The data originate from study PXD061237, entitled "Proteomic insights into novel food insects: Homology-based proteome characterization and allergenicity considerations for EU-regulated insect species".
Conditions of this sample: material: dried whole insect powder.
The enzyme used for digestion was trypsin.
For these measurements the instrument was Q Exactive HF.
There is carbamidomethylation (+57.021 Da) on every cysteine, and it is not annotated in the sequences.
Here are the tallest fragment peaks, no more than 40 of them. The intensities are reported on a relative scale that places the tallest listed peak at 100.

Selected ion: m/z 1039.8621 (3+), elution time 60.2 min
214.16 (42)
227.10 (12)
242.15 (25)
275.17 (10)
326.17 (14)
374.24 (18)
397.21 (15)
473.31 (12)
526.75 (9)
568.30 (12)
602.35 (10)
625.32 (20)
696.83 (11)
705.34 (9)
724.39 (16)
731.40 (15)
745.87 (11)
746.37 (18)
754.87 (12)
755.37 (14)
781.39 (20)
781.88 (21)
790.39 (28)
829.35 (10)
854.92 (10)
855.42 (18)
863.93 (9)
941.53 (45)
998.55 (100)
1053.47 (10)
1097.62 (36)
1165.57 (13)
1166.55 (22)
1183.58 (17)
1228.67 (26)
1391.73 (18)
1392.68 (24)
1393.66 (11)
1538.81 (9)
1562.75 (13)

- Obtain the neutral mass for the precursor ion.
  The calculation (m/z − 1.00728) × 3 returns 3116.564 Da.

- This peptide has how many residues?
  It has 27 residues.

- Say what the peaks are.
    275.17 y2+ +QK
  374.24 y3+ +V
  473.31 y4+ +V
  602.35 y5+ +E
  731.40 y6+ +E
  941.53 y8+ +PI
  998.55 y9+ +G
  1097.62 y10+ +V
  1228.67 y11+ +M
  1391.73 y12+ +Y
  242.15 b2+ +QI
  1183.58 b10+
  705.34 b12++ +PE
  754.87 b13++ +V
  790.39 b14++ +A
  863.93 b15++ +F
  1053.47 b9-NH3+
  526.75 b9-H2O++
  1165.57 b10-H2O+
  1166.55 b10-NH3+
  696.83 b12-NH3++
  745.87 b13-H2O++
  746.37 b13-NH3++
  1562.75 b14-NH3+
  781.39 b14-H2O++
  781.88 b14-NH3++
  854.92 b15-H2O++
  214.16 a2+
  227.10 internal PE
  326.17 internal PEV
  397.21 internal PEVA
  568.30 internal PIEEV
  755.37 b13++ 13C
  855.42 b15-H2O++ 13C

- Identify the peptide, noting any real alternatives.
  QILNGEYDHLPEVAFYMVGPIEEVVQK
How sure: 99%

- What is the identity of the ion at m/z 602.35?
  The signal at m/z 602.35 is annotated y5+: the last 5 residues (EVVQK), charge 1+.

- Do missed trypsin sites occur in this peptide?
  The peptide contains none.